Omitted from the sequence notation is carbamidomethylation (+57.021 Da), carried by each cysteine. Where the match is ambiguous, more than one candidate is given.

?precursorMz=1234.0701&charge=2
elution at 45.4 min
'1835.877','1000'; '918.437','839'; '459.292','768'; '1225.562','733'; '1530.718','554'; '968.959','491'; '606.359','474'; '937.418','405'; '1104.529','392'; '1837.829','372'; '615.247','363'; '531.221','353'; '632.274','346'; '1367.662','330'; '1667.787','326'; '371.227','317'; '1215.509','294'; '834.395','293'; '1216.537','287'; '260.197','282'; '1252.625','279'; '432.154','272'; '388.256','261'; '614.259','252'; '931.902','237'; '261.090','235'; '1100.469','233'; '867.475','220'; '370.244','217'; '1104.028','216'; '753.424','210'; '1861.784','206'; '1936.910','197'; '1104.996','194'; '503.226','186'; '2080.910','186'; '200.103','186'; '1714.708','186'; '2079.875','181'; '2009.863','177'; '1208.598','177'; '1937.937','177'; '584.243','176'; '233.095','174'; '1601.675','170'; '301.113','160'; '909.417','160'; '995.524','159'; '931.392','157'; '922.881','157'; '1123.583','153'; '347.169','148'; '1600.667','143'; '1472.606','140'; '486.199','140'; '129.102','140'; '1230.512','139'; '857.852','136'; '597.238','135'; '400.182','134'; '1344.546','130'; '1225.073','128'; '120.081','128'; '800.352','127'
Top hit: MEGNVTPAHYDEQQNFFAQIK
Assignment confidence: confident, 99%
Mods: none; Molecular formula: C109H159N29O35S; Precursor mass error: -0.7 ppm; Share of listed intensity explained: 88%; Taxon: Homo sapiens; Order not shown by the fragments: M1-E2, G3-N4, P7-A8, I20-K21
Interpreted peaks:
120.081 Imm-F
129.102 y1-18
200.103 AQ internal
233.095 a2
260.197 y2
261.090 b2
301.113 EGN internal
347.169 FAQ internal
370.244 y3-18
371.227 y3-17
388.256 y3
400.182 EGNV internal
432.154 b4
459.292 y4
503.226 a5
531.221 b5
584.243 PAHYD internal
606.359 y5
614.259 b6-18
615.247 b6-17
632.274 b6
753.424 y6
800.352 b8
834.395 y13^2
857.852 b15^2
867.475 y7
909.417 y15-18^2
918.437 y15^2
922.881 b16-17^2
931.392 b16^2
931.902 b16^2 M+1
937.418 b9
968.959 y16^2
995.524 y8
1100.469 b10
1104.028 y19^2
1104.529 y19^2 M+1
1123.583 y9
1215.509 b11
1225.073 precursor-18^2
1225.562 precursor-17^2
1252.625 y10
1344.546 b12
1367.662 y11
1472.606 b13
1530.718 y12
1600.667 b14
1601.675 b14 M+1
1667.787 y13
1714.708 b15
1835.877 y15
1861.784 b16
1936.910 y16
2079.875 b18

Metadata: The sample originates from Homo sapiens. Fragmentation was done with HCD.